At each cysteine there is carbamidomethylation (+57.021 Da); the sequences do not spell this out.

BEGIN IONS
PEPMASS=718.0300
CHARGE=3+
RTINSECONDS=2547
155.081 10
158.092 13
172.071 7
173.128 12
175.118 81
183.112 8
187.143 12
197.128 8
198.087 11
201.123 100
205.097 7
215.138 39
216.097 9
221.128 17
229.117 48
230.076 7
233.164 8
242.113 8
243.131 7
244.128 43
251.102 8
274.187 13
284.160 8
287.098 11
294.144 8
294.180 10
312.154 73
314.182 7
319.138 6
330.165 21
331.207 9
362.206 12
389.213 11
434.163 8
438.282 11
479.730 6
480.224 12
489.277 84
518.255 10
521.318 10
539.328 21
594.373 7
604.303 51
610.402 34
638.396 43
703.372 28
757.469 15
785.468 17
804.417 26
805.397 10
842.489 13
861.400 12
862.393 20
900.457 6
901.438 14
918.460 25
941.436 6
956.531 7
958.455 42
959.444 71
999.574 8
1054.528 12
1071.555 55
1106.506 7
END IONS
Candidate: RPALTVFGNDYNTVDGTGVR
Certainty: 99%
Next best: nothing close
Formula: C93H146N28O31; Share of listed intensity explained: 63%; Measured neutral mass: 2151.068 Da; Order not fixed by the main ion series: R1-L4, G16-T17
Annotated peaks: y1 = 175.12; y2 = 274.19; y3 = 331.21; y5 = 489.28; y6 = 604.30; y7 = 703.37; y8 = 804.42; y9 = 918.46; b4 = 438.28; b5 = 539.33; b6 = 638.40; b7 = 785.47; b8 = 842.49; b9 = 956.53; b10 = 1071.56; y1-NH3 = 158.09; y3-NH3 = 314.18; y6-NH3++ = 294.14; y9-H2O = 900.46; y9-NH3 = 901.44; b5-H2O = 521.32; b10-NH3 = 1054.53; a6 = 610.40; a7 = 757.47; internal GN = 172.07; internal TV-CO = 173.13; internal TV-H2O = 183.11; internal LT-CO = 187.14; internal LT-H2O = 197.13; internal NT-H2O = 198.09; internal TV = 201.12; internal FG = 205.10; internal LT = 215.14; internal NT = 216.10; internal ND = 230.08; internal GND = 287.10; internal FGN = 319.14; internal FGND = 434.16

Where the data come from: Protein cleavage by trypsin. Fragmentation was carried out by HCD.